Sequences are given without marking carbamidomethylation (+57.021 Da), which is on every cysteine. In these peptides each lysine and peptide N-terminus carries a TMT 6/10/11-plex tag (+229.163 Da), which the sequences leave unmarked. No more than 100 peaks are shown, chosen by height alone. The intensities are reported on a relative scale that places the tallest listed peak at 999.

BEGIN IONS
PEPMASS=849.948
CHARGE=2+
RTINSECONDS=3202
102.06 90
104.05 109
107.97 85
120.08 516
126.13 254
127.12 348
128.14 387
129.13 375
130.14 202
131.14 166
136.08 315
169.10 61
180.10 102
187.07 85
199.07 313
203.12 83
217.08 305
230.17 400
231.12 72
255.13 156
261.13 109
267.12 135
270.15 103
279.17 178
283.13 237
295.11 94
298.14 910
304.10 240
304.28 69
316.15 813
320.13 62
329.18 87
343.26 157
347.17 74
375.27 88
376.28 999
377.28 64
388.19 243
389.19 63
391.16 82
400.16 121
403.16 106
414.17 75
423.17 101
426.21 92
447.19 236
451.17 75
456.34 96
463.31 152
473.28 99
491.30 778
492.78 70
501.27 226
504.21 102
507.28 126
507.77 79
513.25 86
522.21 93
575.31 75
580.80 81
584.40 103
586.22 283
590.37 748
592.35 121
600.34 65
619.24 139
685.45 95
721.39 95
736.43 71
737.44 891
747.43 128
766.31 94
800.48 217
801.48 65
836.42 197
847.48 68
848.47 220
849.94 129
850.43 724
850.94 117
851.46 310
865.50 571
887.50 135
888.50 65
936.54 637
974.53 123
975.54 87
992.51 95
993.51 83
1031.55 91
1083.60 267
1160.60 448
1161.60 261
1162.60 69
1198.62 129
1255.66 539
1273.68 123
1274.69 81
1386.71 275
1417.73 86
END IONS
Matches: {"IIGATDSSGELM[Oxidation]FL": "confident, 99%"}
Elemental formula: C72[13C]4H124N15[15N]O25S; Share of listed intensity explained: 28%; Backbone bonds with an ion: 11 of 13; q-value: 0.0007; Specificity: one end was not made by the enzyme; Residues the ladder does not order: G3-A4, F13-L14
Peak assignments: [(1255.66, "b11-H2O"), (120.08, "Imm-F"), (1160.60, "b10"), (230.17, "tag ion"), (128.14, "reporter"), (129.13, "reporter"), (127.12, "reporter"), (1161.60, "b10 13C"), (126.13, "reporter"), (800.48, "b6"), (130.14, "reporter"), (279.17, "y2"), (131.14, "reporter"), (343.26, "b1"), (887.50, "b7"), (849.94, "prec^2"), (974.53, "b8"), (1273.68, "b11"), (104.05, "Imm-M"), (584.40, "b4"), (456.34, "b2"), (685.45, "b5"), (426.21, "y3"), (1031.55, "b9"), (102.06, "Imm-E"), (975.54, "b8 13C"), (1274.69, "b11 13C"), (1162.60, "b10 13C2"), (801.48, "b6 13C"), (888.50, "b7 13C")]

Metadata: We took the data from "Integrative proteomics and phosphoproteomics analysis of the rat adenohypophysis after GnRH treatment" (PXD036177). The material is from Rattus norvegicus. The sample: material: adenohypophysis; multiplexed conditions: negative control and GnRH (gonadorelin) treated. Protein digestion was performed with trypsin. Recorded with HCD fragmentation (instrument: Q Exactive HF).